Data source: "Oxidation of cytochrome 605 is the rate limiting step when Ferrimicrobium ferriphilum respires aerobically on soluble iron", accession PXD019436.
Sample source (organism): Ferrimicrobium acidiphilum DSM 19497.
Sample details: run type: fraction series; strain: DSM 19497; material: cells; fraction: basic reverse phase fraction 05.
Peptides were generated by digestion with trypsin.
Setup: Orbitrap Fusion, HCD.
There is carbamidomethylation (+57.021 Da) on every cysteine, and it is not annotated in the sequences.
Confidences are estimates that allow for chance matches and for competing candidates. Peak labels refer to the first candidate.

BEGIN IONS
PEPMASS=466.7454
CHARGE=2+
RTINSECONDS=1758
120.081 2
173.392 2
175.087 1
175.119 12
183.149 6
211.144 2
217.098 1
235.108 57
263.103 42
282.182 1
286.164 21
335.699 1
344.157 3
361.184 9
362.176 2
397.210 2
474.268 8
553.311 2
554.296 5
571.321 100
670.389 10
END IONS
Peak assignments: 175.119 is y1 +R, 361.184 is y3 +AD, 474.268 is y4 +I, 571.321 is y5 +P, 286.164 is y5++, 670.389 is y6 +V, 335.699 is y6++, 263.103 is b2 +DF, 553.311 is y5-H2O, 344.157 is b3-H2O, 554.296 is b5-H2O, 235.108 is a2, 183.149 is int. PI-CO, 211.144 is int. PI, 282.182 is int. PIA, 397.210 is int. PIAD, 120.081 is imm(F)
Proposed peptide: DFVPIADR
Certainty: secure
Modified residues: none | Theoretical neutral mass: 931.4763 Da | Intensity explained: 98% | Backbone bonds with an ion: 5 of 7 | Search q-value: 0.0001 | Observed mass: 931.476 Da | Stretches of unproven order: D1-F2, A6-D7